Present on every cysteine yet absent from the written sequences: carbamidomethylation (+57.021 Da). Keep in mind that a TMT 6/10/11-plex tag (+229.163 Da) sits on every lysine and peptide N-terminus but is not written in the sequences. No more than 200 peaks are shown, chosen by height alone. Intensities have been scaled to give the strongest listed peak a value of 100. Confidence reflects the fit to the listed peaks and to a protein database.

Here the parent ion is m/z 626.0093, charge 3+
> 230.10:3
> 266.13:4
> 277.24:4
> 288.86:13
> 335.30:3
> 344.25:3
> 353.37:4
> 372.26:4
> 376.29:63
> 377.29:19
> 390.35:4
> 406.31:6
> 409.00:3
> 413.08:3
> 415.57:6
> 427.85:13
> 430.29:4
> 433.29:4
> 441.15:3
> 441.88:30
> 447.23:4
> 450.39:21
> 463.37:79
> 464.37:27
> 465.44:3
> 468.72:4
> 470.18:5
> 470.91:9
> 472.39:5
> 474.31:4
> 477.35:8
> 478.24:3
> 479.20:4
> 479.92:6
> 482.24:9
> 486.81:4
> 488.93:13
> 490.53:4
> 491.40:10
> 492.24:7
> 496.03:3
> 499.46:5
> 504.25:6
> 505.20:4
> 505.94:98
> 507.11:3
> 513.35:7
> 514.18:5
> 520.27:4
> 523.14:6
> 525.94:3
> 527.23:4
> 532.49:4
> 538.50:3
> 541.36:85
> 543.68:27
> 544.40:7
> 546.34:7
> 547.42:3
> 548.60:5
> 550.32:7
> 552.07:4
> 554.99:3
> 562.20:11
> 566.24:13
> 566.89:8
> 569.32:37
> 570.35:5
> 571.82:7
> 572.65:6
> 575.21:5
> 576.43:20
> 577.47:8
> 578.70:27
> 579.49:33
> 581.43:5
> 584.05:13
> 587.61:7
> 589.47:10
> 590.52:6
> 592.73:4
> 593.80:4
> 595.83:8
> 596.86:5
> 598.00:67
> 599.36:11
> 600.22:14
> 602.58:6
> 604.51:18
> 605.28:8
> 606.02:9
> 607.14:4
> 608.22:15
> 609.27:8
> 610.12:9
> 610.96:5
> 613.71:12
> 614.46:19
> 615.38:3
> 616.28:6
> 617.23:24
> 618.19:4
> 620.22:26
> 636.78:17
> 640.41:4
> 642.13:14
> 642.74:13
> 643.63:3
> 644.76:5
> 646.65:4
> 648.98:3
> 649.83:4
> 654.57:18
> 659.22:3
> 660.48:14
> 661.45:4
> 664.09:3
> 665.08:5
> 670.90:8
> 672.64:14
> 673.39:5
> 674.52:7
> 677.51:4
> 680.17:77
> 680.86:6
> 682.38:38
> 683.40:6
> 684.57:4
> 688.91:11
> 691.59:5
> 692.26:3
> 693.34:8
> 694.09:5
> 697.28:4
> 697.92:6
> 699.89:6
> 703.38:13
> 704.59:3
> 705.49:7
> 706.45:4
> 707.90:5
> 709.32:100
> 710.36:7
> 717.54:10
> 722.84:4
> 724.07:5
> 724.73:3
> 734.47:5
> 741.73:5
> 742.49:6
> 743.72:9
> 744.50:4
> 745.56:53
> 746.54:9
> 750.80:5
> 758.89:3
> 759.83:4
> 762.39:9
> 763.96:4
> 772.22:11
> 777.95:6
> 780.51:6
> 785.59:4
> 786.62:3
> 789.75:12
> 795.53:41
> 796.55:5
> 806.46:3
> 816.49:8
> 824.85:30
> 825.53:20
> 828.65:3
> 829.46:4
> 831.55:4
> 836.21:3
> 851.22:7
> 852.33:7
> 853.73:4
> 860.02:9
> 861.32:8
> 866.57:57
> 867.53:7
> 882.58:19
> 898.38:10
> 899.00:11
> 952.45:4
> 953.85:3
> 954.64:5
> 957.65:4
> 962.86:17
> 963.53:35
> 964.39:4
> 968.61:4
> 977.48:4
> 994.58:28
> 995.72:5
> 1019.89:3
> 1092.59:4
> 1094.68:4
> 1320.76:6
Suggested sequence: LSPAFHQALLSFCR
Confidence in the match: 0.99
Modified residues: only the fixed ones; Monoisotopic mass: 1875.0028 Da; Protein match: RAB11-binding protein RELCH (RELCH, Q9P260); Residues: 485-498; Observed mass: 1875.006 Da; Residues whose order the peaks leave open: L1-S2, P3-F5, C13-R14
Annotated peaks:
m/z 335.30: y2
m/z 430.29: b2
m/z 441.88: b6(2+)
m/z 482.24: y3
m/z 488.93: y8-H2O(2+)
m/z 505.94: b7(2+)
m/z 541.36: b8(2+)
m/z 566.24: y9(2+)
m/z 569.32: y4
m/z 570.35: y4 M+1
m/z 598.00: b9(2+)
m/z 620.22: prec-H2O(3+)
m/z 654.57: b10(2+)
m/z 682.38: y5
m/z 683.40: y5 M+1
m/z 717.54: a5
m/z 745.56: b5
m/z 746.54: b5 M+1
m/z 795.53: y6
m/z 796.55: y6 M+1
m/z 866.57: y7
m/z 867.53: y7 M+1
m/z 882.58: b6
m/z 994.58: y8
m/z 995.72: y8 M+1

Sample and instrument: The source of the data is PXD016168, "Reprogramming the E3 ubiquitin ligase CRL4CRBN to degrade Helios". Sample source (organism): Homo sapiens. Recorded for this sample: run type: fraction series; strain: Jurkat; material: cells; health: T-cell acute lymphoblastic leukemia cell line; time: 4 hours; tmt channels: vehicle (DMSO) x3, ALV1 1 µM, ALV2 1 µM; fraction: 20. The proteins had been digested by trypsin. Peptides were fragmented with CID and the spectra were recorded on Orbitrap Fusion Lumos. MS2 resolution: low (0.5 m/z tolerance).